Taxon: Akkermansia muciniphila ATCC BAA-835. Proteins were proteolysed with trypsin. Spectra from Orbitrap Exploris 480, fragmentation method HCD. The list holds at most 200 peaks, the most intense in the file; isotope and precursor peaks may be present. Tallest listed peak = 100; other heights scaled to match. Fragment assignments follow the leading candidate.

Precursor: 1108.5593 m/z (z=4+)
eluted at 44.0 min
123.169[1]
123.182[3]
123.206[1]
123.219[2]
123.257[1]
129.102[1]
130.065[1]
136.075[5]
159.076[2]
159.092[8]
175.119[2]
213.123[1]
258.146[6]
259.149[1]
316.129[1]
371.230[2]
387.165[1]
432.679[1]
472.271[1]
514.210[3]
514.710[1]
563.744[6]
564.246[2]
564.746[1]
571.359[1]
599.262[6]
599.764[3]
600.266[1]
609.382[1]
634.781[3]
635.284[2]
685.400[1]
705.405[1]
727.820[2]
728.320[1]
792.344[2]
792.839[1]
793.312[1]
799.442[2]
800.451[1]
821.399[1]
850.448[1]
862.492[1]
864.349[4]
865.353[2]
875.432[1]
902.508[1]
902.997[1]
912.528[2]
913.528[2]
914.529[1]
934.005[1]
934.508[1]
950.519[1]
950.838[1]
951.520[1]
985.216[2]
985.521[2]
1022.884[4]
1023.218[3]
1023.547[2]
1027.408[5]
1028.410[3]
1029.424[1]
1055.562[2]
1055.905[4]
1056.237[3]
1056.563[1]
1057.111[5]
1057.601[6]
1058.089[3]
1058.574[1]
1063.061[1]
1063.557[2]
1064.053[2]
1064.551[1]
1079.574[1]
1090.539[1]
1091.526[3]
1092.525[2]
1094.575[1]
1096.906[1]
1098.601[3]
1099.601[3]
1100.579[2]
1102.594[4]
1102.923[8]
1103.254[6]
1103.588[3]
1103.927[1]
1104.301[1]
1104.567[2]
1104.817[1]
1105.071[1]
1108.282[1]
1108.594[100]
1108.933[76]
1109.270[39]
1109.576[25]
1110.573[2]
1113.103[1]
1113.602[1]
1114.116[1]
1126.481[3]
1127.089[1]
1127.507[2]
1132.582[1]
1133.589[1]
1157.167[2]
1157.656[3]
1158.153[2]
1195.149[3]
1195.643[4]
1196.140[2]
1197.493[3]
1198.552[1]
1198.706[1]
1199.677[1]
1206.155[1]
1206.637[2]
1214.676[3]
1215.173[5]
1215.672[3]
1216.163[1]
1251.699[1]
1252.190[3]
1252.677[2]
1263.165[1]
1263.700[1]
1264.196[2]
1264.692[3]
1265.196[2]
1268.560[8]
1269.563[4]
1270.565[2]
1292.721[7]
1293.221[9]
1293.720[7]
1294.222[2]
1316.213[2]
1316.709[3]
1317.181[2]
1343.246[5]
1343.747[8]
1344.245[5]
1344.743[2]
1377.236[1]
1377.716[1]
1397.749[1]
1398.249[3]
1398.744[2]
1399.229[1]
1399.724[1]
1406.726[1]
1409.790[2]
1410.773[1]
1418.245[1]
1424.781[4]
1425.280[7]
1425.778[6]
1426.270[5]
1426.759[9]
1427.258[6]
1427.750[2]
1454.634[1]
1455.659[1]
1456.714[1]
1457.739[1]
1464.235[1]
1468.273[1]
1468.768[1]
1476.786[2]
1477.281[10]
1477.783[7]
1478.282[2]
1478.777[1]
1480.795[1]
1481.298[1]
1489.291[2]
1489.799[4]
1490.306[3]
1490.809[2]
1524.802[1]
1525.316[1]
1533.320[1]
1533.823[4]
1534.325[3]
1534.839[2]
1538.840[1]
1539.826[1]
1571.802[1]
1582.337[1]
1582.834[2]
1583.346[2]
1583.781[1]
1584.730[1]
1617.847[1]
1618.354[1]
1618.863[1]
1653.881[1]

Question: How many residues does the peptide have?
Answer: Its length is 38 residues.

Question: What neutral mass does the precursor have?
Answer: 4430.208 Da. Working: subtract the proton mass 1.00728 from the m/z, then multiply by 4.

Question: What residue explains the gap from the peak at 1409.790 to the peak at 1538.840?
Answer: Gap: 129.050 | Match: glutamate (E) | Residue mass: 129.043

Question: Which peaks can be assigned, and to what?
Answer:
y1 +R	175.119
y5	609.382
y9	1098.601
y12 +PLT	1409.790
y12^2+	705.405
y13 +E	1538.840
y15^2+ +HK	902.508
y18^2+ +PVL	1057.111
y20^2+ +SL	1157.167
y21^2+ +D	1214.676
y22^2+ +V	1264.196
y23^2+ +G	1292.721
y24^2+ +T	1343.246
y25^2+ +Y	1424.781
y26^2+ +E	1489.291
y27^2+ +W	1582.337
y28^2+ +A	1617.847
y29^3+ +A	1102.594
b6	793.312
b7 +A	864.349
b7^2+	432.679
b8 +Y	1027.408
b8^2+	514.210
b9 +V	1126.481
b9^2+	563.744
b10^2+ +A	599.262
b11 +A	1268.560
b11^2+	634.781
b12 +W	1454.634
b12^2+	727.820
b13^2+ +E	792.344
y8-17	934.508
y16-17^2+	950.519
y21-17^2+	1206.155
y26-17^2+	1480.795
precursor-17^4+	1104.301
internal TG	159.076
internal KE	258.146
internal WE	316.129
internal AWE	387.165
imm. Y	136.075
imm. W	159.092
internal KE isotope	259.149
b8^2+ isotope	514.710
b9^2+ isotope	564.246
b9^2+ 2nd isotope	564.746
b10^2+ isotope	599.764
b10^2+ 2nd isotope	600.266
b11^2+ isotope	635.284
b12^2+ isotope	728.320
b13^2+ isotope	792.839
b7 isotope	865.353
b8 isotope	1028.410
y9 isotope	1099.601
y29^3+ isotope	1102.923
y29^3+ 2nd isotope	1103.254
y29^3+ 3rd isotope	1103.588
y21^2+ isotope	1215.173
y21^2+ 2nd isotope	1215.672
y21^2+ 3rd isotope	1216.163
y22^2+ isotope	1264.692
y22^2+ 2nd isotope	1265.196
b11 isotope	1269.563
b11 2nd isotope	1270.565
y23^2+ isotope	1293.221
y23^2+ 2nd isotope	1293.720
y23^2+ 3rd isotope	1294.222
y24^2+ isotope	1343.747
y24^2+ 2nd isotope	1344.245
y24^2+ 3rd isotope	1344.743
y25^2+ isotope	1425.280
y25^2+ 2nd isotope	1425.778
y25^2+ 3rd isotope	1426.270
y26-17^2+ isotope	1481.298
y26^2+ isotope	1489.799
y26^2+ 2nd isotope	1490.306
y26^2+ 3rd isotope	1490.809
y27^2+ isotope	1582.834
y27^2+ 2nd isotope	1583.346
y28^2+ isotope	1618.354
y28^2+ 2nd isotope	1618.863

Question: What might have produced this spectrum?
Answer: {"RNDDEYAYVAAWEYTGVDSLPVLHKEPLTFENVHLAIR": "98%"}

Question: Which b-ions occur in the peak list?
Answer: b6, b7, b8, b9, b10, b11, b12 and b13.

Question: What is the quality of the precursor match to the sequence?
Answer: Referenced to the computed m/z of 1108.5566, the error is +2.5 ppm.

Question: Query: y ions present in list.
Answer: y1, y5, y9, y12, y13, y15, y18, y20, y21, y22, y23, y24, y25, y26, y27, y28 and y29.